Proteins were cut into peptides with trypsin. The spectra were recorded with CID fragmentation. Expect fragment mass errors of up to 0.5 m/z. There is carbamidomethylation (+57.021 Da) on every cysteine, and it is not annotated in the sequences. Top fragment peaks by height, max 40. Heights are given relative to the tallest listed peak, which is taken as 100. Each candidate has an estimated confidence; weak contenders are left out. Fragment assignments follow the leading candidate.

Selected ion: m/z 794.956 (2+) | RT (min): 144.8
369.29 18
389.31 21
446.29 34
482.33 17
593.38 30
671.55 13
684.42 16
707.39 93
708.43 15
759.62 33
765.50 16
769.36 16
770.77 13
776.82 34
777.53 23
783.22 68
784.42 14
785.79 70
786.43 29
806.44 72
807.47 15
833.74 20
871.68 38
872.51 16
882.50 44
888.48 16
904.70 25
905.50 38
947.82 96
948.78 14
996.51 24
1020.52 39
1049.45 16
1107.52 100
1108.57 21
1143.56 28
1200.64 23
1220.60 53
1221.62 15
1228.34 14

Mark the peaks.
369.29 [b4]; 389.31 [y3]; 446.29 [y4]; 482.33 [b5]; 593.38 [y5]; 684.42 [b7]; 707.39 [y6]; 708.43 [y6 M+1]; 765.50 [b8-H2O]; 785.79 [precursor-H2O 2+]; 806.44 [y7]; 807.47 [y7 M+1]; 882.50 [b9]; 888.48 [y8-NH3]; 905.50 [y8]; 996.51 [b10]; 1020.52 [y9]; 1107.52 [y10]; 1108.57 [y10 M+1]; 1143.56 [b11]; 1200.64 [b12]; 1220.60 [y11]; 1221.62 [y11 M+1]

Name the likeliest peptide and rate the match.
LAAILSDVVNFGTLR (confidence 0.99)